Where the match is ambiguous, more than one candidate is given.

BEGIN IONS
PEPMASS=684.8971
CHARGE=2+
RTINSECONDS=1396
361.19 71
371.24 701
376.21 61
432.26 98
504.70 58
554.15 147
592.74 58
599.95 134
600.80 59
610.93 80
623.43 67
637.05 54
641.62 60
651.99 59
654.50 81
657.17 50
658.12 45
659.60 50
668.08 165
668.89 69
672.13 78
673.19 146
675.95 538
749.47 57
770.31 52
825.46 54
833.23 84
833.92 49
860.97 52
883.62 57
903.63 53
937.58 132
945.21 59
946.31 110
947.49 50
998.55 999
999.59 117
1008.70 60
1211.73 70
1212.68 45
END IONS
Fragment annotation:
361.19 → b1
371.24 → y3
432.26 → b2
504.70 → y9^2
675.95 → parent-H2O^2
770.31 → b5
883.62 → b6
937.58 → y8
998.55 → b7
999.59 → b7+i
1008.70 → y9
Possible peptides:
- [TMT6plex]-MAPQLIDPVR, 99%
Mods: a TMT 6/10/11-plex tag on the N-terminus; Monoisotopic mass: 1367.7798 Da; Explained intensity: 57%; Protein: Zinc finger and BTB domain-containing protein 2 (ZBTB2, Q8N680); Position in protein: 85-94; Taxon: Homo sapiens; Neutral mass: 1367.780 Da; Residues the ladder does not order: P3-L5, P8-R10

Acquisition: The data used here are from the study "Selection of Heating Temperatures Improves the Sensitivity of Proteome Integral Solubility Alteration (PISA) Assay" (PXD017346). Taxon: Homo sapiens. Experimental condition: material: cell line lysate. Proteins were proteolysed with trypsin. For these measurements the instrument was Orbitrap Fusion and fragmentation was done by CID. Low-resolution MS/MS; allow 0.5 m/z on fragment masses.